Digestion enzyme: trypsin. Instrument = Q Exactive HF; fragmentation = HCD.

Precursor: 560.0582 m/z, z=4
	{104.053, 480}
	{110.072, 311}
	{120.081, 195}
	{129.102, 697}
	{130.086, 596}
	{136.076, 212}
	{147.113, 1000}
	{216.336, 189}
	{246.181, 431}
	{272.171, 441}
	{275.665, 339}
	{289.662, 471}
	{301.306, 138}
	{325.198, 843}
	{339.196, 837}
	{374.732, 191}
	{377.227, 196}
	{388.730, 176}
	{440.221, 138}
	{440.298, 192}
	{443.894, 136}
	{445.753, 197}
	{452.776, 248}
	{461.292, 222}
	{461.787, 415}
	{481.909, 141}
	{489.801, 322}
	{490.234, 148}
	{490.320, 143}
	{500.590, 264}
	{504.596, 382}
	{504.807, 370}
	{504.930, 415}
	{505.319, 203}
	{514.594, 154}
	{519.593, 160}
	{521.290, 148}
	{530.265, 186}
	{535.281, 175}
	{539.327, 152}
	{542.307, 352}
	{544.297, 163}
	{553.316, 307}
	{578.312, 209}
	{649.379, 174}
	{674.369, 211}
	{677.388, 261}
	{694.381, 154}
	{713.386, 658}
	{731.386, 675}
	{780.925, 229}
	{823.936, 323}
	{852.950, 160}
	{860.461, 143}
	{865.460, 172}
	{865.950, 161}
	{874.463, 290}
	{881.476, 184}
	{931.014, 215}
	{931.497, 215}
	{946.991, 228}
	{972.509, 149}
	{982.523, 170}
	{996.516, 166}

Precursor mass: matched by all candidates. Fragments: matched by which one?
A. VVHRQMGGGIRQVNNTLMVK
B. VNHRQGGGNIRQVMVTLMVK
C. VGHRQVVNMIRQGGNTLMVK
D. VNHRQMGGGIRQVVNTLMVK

It's C: VGHRQVVNMIRQGGNTLMVK.

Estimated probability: 99%
Peak annotations:
y1: 147.113
y2: 246.181
y3: 377.227
y12^2+: 674.369
y13^2+: 731.386
y14^2+: 780.925
y18^3+: 694.381
y19^3+: 713.386
b5: 578.312
b5^2+: 289.662
b6: 677.388
b6^2+: 339.196
b7^2+: 388.730
b8^2+: 445.753
b15^2+: 823.936
b16^2+: 874.463
b17^2+: 931.014
b18^2+: 996.516
y1-17: 130.086
b16-18^2+: 865.460
b16-17^2+: 865.950
a2: 129.102
Imm-M: 104.053
Imm-H: 110.072